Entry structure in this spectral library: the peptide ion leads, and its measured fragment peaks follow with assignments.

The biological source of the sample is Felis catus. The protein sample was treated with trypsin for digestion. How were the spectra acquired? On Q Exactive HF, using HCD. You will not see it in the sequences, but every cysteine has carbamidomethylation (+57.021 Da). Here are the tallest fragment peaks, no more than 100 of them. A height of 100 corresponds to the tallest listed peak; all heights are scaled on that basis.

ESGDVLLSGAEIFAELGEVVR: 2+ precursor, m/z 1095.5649
```
m/z 175.118: 20.4 (y1)
m/z 199.180: 5.5
m/z 213.158: 7.5 (internal VL)
m/z 257.743: 5.8
m/z 260.087: 23.7 (internal SGD)
m/z 272.123: 7.6 (internal GDV)
m/z 325.115: 8.5
m/z 331.161: 7.1
m/z 359.155: 8.0 (internal SGDV)
m/z 371.119: 53.1 (b4-H2O)
m/z 373.252: 7.5 (y3)
m/z 389.132: 13.2 (b4)
m/z 442.193: 29.1
m/z 443.177: 9.7
m/z 460.202: 10.5 (a5)
m/z 470.186: 35.4 (b5-H2O)
m/z 472.238: 9.7
m/z 488.197: 11.4 (b5)
m/z 559.322: 9.6 (y5)
m/z 583.272: 11.2 (b6-H2O)
m/z 601.284: 10.0 (b6)
m/z 672.399: 24.2 (y6)
m/z 819.399: 5.9
m/z 872.481: 21.7 (y8)
m/z 1019.557: 45.6 (y9)
m/z 1132.630: 33.2 (y10)
m/z 1133.619: 9.6
m/z 1261.670: 26.1 (y11)
m/z 1332.678: 7.3
m/z 1333.720: 8.8
m/z 1389.737: 57.5 (y13)
m/z 1476.764: 100.0 (y14)
m/z 1589.845: 58.5 (y15)
m/z 1590.855: 62.6 (y15+i)
m/z 1702.921: 12.3 (y16)
m/z 1703.943: 24.5
```
Certainty: almost certain

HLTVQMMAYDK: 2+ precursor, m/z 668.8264
```
m/z 104.053: 7.4 (M immonium)
m/z 110.071: 100.0 (H immonium)
m/z 122.593: 5.5
m/z 125.902: 7.6
m/z 129.102: 25.0 (y1-H2O)
m/z 130.086: 8.5 (y1-NH3)
m/z 136.076: 13.3 (Y immonium)
m/z 136.485: 6.0
m/z 147.113: 8.7 (y1)
m/z 158.541: 6.2
m/z 208.228: 51.1
m/z 210.974: 6.1
m/z 223.155: 85.0 (a2)
m/z 251.150: 62.7 (b2)
m/z 262.139: 24.8 (y2)
m/z 272.170: 9.5
m/z 290.161: 9.5 (b5^2)
m/z 303.951: 6.6
m/z 329.180: 9.6 (internal TVQ)
m/z 411.421: 6.4
m/z 425.205: 13.4 (y3)
m/z 496.242: 12.5 (y4)
m/z 598.364: 6.8
m/z 710.361: 7.8 (b6)
m/z 888.402: 7.1
m/z 1086.488: 12.4 (y9)
```
Certainty: almost certain

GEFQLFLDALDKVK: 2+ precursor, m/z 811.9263
```
m/z 120.081: 100.0 (F immonium)
m/z 129.102: 25.7 (y1-H2O)
m/z 130.064: 5.2
m/z 130.086: 6.3 (y1-NH3)
m/z 136.075: 20.1
m/z 142.122: 6.9
m/z 147.112: 9.3 (y1)
m/z 151.615: 4.5
m/z 159.091: 8.9
m/z 165.102: 17.0
m/z 175.118: 34.6
m/z 185.091: 29.3
m/z 185.164: 44.6
m/z 187.071: 10.1 (b2)
m/z 187.144: 9.5
m/z 197.128: 10.5
m/z 199.107: 29.0
m/z 201.123: 5.2
m/z 213.087: 34.5
m/z 213.159: 5.3
m/z 214.154: 6.2
m/z 215.138: 20.1
m/z 216.098: 7.6
m/z 226.118: 20.7
m/z 227.102: 27.8
m/z 230.075: 7.9
m/z 242.149: 7.0
m/z 244.093: 7.6
m/z 244.128: 4.9
m/z 255.144: 8.2
m/z 260.195: 7.2
m/z 263.100: 5.7
m/z 276.134: 26.5
m/z 283.145: 5.0
m/z 300.154: 5.3
m/z 303.994: 10.3
m/z 316.095: 22.7
m/z 320.123: 6.0
m/z 334.137: 8.4 (b3)
m/z 341.143: 39.1
m/z 353.180: 17.8
m/z 385.118: 6.2
m/z 403.126: 11.7
m/z 427.234: 5.4
m/z 435.269: 25.7
m/z 436.278: 7.1
m/z 447.224: 5.9
m/z 453.286: 6.8
m/z 454.231: 7.8
m/z 470.208: 6.4
m/z 488.216: 5.1
m/z 501.332: 5.8
m/z 521.241: 5.4
m/z 532.288: 31.2
m/z 550.297: 10.5
m/z 673.419: 5.4 (y6)
m/z 679.341: 8.9
m/z 788.450: 6.7 (y7)
m/z 792.424: 11.0
m/z 793.432: 11.2
m/z 859.435: 10.8
m/z 893.468: 27.0
m/z 894.465: 43.9
m/z 895.480: 7.1
m/z 901.526: 6.3 (y8)
m/z 952.601: 10.3
m/z 953.622: 21.6
m/z 965.486: 7.6
m/z 1007.551: 8.2
m/z 1048.591: 18.3 (y9)
m/z 1094.585: 10.8
m/z 1161.683: 7.0 (y10)
m/z 1197.591: 27.5
m/z 1312.630: 9.0
m/z 1313.622: 20.6
m/z 1409.679: 19.9
m/z 1410.682: 33.9
```
Certainty: highly likely

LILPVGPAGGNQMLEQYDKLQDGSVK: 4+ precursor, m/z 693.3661
```
m/z 192.008: 3.6
m/z 197.127: 18.3 (internal PV)
m/z 197.165: 3.9
m/z 199.180: 100.0 (a2)
m/z 201.087: 6.0
m/z 201.122: 4.2
m/z 211.143: 14.0 (internal LP)
m/z 215.138: 13.6 (internal LE-CO)
m/z 217.136: 14.9 (internal ML-CO)
m/z 221.127: 3.8
m/z 225.196: 21.0
m/z 226.119: 25.0 (internal GPA)
m/z 226.154: 5.1
m/z 227.153: 6.2
m/z 227.175: 77.7 (b2)
m/z 228.132: 5.6
m/z 229.154: 4.3 (y2-NH3)
m/z 232.111: 4.0
m/z 240.097: 6.9
m/z 243.107: 5.3 (internal NQ)
m/z 243.133: 8.4 (internal LE)
m/z 244.164: 3.7
m/z 245.131: 5.7 (internal ML)
m/z 246.180: 6.9 (y2)
m/z 253.191: 6.2
m/z 254.149: 22.4 (internal PVG)
m/z 267.149: 5.8
m/z 280.164: 4.7
m/z 283.140: 5.0 (internal GPAG)
m/z 310.212: 6.3 (internal LPV)
m/z 314.169: 14.5
m/z 323.206: 8.2
m/z 333.216: 4.1 (y3)
m/z 340.258: 7.9 (b3)
m/z 351.202: 6.4 (internal PVGP)
m/z 367.231: 6.7 (internal LPVG)
m/z 368.217: 14.5
m/z 390.237: 35.0 (y4)
m/z 414.218: 4.0
m/z 422.237: 7.4 (internal PVGPA)
m/z 427.254: 3.9
m/z 454.199: 5.2
m/z 468.244: 4.3
m/z 479.252: 8.8
m/z 497.262: 5.4
m/z 505.259: 18.2 (y5)
m/z 561.294: 4.2
m/z 565.232: 4.5
m/z 565.400: 4.7
m/z 567.237: 4.2
m/z 576.786: 3.7
m/z 582.256: 3.9
m/z 593.398: 19.9 (b6)
m/z 616.290: 7.6 (y6-NH3)
m/z 632.316: 7.7 (y11-NH3^2)
m/z 633.315: 23.0 (y6)
m/z 696.341: 4.7 (y12-H2O^2)
m/z 705.348: 8.3 (y12^2)
m/z 732.389: 4.6
m/z 746.398: 21.1 (y7)
m/z 756.353: 3.9
m/z 761.358: 4.9
m/z 761.889: 13.5 (y13^2)
m/z 763.404: 4.4
m/z 775.425: 14.6
m/z 778.378: 8.8
m/z 827.405: 15.7 (y14^2)
m/z 872.376: 4.9
m/z 874.482: 20.8 (y8)
m/z 882.889: 4.2
m/z 888.510: 6.5
m/z 891.442: 7.7 (y15^2)
m/z 909.421: 7.2
m/z 957.494: 35.3
m/z 958.510: 28.5
m/z 959.501: 7.7
m/z 989.513: 17.1 (y9)
m/z 1005.483: 7.1 (y18^2)
m/z 1017.521: 5.9
m/z 1041.007: 6.6 (y19^2)
m/z 1116.488: 5.6
m/z 1118.548: 5.2
m/z 1132.581: 28.4
m/z 1133.557: 15.2
m/z 1152.587: 20.0 (y10)
m/z 1212.592: 4.3
m/z 1263.606: 5.2 (y11-NH3)
m/z 1280.621: 5.2
m/z 1409.676: 21.4 (y12)
m/z 1564.512: 4.8
```
Certainty: almost certain